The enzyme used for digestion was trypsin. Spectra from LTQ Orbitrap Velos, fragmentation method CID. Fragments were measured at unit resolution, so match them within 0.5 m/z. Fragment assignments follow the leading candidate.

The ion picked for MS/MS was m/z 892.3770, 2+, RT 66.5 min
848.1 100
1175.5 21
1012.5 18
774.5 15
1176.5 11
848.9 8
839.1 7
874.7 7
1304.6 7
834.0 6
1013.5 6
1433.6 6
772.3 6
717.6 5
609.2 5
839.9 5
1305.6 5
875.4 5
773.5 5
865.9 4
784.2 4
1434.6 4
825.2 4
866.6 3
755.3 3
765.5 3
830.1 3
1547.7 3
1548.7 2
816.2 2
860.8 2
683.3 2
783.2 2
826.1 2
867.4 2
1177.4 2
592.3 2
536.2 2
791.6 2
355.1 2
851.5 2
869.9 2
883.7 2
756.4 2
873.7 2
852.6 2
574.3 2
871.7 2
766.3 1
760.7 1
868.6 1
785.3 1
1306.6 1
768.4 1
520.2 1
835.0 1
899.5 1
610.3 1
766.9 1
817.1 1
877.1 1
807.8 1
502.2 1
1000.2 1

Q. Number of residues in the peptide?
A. It has 15 residues.

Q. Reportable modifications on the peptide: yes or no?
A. Reportable modification: yes; oxidation on M7.

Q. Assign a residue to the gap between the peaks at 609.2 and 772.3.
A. They sit 163.1 apart, and that matches tyrosine (Y) (residue mass 163.1).

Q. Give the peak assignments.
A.
609.2	y5
610.3	y5 iso1
755.3	y6-NH3
756.4	y6-NH3 iso1
772.3	y6
774.5	b13(2+)
784.2	b7
785.3	b7 iso1
848.1	b14(2+)
1012.5	b9
1013.5	b9 iso1
1175.5	b10
1176.5	b10 iso1
1304.6	b11
1305.6	b11 iso1
1433.6	b12
1434.6	b12 iso1
1547.7	b13
1548.7	b13 iso1

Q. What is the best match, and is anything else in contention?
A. DAIEHAM(ox)DLYEENFA (near certain)